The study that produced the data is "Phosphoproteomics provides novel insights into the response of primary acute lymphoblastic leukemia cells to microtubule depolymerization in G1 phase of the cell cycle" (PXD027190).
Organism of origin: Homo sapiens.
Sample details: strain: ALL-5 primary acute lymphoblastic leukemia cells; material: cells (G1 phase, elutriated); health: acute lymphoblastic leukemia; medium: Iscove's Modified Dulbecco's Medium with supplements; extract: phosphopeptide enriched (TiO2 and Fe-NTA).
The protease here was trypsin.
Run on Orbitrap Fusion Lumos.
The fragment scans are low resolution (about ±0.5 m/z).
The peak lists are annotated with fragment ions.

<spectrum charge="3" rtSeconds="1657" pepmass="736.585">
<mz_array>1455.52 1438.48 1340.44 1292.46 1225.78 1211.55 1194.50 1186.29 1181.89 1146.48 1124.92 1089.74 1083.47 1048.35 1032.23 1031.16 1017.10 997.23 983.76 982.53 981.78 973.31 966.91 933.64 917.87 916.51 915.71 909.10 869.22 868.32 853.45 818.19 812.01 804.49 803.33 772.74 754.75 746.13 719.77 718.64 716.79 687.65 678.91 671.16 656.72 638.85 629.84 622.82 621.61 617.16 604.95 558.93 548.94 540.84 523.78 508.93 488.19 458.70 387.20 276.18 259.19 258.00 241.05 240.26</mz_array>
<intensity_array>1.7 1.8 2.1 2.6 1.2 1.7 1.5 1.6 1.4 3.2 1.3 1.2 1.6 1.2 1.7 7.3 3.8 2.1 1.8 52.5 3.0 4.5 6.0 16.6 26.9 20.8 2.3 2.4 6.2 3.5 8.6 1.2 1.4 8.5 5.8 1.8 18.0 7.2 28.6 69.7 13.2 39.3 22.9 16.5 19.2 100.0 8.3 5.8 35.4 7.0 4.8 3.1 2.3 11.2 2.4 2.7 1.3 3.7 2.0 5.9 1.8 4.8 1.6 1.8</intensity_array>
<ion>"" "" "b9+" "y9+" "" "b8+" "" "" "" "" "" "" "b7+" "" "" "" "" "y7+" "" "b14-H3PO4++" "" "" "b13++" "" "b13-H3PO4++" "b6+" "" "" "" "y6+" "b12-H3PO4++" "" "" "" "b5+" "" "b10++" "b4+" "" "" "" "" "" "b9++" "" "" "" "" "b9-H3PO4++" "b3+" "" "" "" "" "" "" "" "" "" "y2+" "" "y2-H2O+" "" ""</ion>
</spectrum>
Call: [TMT6plex]-EEEEGIS[Phospho]QES[Phospho]S[Phospho]EEEQ
How sure: fairly high
Alternatives: nothing close
Modified residues: a TMT 6/10/11-plex tag on the N-terminus, phosphorylation on S7, phosphorylation on S10 and phosphorylation on S11; Chemical formula: C75[13C]4H126N18[15N]O48P3; Monoisotopic mass: 2206.7320 Da; Intensity explained: 35%; Cleavages seen: 9 of 14; Source protein: High mobility group protein HMG-I/HMG-Y (HMGA1, P17096); Order not shown by the fragments: E1-E3, S11-E13, E14-Q15